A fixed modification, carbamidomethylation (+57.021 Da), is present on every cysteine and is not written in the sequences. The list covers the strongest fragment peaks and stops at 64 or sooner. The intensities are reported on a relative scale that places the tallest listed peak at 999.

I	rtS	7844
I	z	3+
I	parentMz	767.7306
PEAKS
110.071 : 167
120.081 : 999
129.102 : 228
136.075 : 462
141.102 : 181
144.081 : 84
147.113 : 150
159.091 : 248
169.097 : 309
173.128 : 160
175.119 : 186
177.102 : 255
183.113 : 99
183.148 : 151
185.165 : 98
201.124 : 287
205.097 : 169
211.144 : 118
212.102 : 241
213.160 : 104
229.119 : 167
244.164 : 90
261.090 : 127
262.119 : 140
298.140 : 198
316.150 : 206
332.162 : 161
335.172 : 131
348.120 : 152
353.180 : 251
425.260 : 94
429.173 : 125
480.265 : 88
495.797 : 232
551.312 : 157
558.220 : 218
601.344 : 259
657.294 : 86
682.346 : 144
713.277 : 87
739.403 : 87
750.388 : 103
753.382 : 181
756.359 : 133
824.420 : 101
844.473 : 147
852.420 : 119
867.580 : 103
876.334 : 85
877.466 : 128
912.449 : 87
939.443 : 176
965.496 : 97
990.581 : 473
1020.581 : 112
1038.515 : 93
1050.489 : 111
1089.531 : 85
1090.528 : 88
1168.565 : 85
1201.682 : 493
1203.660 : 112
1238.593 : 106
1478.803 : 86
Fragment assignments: y10 = 1201.682, y8 = 990.581, y10^2 = 601.344, immonium W = 159.091, y8^2 = 495.797, b5 = 558.220, b3 = 298.140, y1 = 175.119, immonium H = 110.071, int(SME) = 348.120, b4 = 429.173, a2 = 183.113, y3 = 425.260, b6 = 657.294
Interpretation: (pyro)-QVSMEVISGWPNPQNLLHIR (strong)
Modified residues: cyclisation to pyroglutamate on the N-terminus | Mass error: -1.6 ppm | Share of listed intensity explained: 27% | Backbone bonds with an ion: 8 of 19 | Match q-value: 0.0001 | Protein: Glycosylated lysosomal membrane protein (Glmp, Q9JHJ3) | Protein positions: 40-59 | Organism: Mus musculus | Measured neutral mass: 2300.170 Da

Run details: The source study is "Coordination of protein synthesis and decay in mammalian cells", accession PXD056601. Sample from Mus musculus. Proteolytic enzyme: trypsin. Acquisition details: instrument Orbitrap Exploris 480, fragmentation HCD.